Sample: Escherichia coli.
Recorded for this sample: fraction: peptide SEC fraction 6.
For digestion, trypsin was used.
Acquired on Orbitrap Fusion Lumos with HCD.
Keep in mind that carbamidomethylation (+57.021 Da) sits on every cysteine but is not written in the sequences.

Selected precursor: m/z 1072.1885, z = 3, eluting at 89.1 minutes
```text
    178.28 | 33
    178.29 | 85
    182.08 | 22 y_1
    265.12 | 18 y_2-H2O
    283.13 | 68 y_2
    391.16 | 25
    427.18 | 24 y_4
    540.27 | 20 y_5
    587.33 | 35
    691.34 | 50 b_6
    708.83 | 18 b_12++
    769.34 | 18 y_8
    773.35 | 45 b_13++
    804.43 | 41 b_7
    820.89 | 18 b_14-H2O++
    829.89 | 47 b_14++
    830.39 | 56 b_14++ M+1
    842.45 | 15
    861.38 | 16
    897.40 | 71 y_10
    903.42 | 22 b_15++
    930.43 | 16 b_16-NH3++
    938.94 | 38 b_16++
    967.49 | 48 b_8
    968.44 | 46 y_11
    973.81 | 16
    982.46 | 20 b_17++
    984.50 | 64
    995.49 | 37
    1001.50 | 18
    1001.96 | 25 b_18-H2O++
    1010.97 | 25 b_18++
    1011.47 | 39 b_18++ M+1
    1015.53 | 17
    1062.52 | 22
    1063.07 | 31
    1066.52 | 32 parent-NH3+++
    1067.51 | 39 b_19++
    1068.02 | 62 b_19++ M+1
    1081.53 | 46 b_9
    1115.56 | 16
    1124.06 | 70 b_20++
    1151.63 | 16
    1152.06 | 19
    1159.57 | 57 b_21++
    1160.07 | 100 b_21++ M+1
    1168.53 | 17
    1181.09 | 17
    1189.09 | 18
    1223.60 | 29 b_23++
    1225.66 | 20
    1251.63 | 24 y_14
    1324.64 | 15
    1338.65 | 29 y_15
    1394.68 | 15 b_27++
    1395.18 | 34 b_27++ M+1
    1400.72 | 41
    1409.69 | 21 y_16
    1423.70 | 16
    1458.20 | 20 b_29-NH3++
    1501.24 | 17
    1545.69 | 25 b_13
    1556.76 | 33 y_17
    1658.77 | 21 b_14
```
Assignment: EHPDLVLYNGYDEIFASGLLAGADGGIGSTY - 0.90
Mods: none | Chemical formula: C145H212N34O49 | Precursor mass error: +9.1 ppm | Backbone bonds with an ion: 19 of 30 | Protein: N-acetylneuraminate lyase (nanA, P0A6L5) | Location: 180-210 | Taxon: Escherichia coli | Neutral mass: 3213.544 Da | Residues whose order the peaks leave open: E1-V6, G10-D12, G22-A23, D24-G26, G28-S29